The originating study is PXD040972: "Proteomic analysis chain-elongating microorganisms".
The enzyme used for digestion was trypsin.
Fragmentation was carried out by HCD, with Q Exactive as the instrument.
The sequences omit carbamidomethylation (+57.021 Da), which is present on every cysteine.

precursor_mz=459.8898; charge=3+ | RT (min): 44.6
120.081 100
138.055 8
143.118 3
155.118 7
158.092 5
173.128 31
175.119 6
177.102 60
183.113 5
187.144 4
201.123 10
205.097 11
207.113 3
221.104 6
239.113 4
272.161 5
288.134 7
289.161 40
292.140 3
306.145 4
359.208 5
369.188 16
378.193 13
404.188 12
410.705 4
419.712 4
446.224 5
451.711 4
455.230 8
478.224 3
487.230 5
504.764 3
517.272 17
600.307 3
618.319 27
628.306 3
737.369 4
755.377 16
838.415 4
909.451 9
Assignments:
- immonium F, 120.081
- y1-NH3, 158.092
- internal-TV-CO, 173.128
- y1, 175.119
- a2, 177.102
- internal-TV-H2O, 183.113
- internal-TV, 201.123
- b2, 205.097
- internal-HT-H2O, 221.104
- internal-HT, 239.113
- internal-TVA, 272.161
- b3-H2O, 288.134
- y3, 289.161
- b3, 306.145
- y7-H2O 2+, 369.188
- y7 2+, 378.193
- y4, 404.188
- y8-CH4SO 2+, 419.712
- y8 2+, 451.711
- y9-CH4SO 2+, 455.230
- y9-H2O 2+, 478.224
- y9 2+, 487.230
- y5, 517.272
- y6-H2O, 600.307
- y6, 618.319
- y7-H2O, 737.369
- y7, 755.377
- y8-CH4SO, 838.415
- y9-CH4SO, 909.451
Best match: GFTVAM(+15.99)HTLDGGR
Probability correct: 99%
Other candidates: none found
Modified residues: oxidation on M6 | Theoretical neutral mass: 1376.6507 Da | Mass error: -2.3 ppm | Matched intensity: 90% | Cleavages seen: 10 of 12 | Order not fixed by the main ion series: G1-F2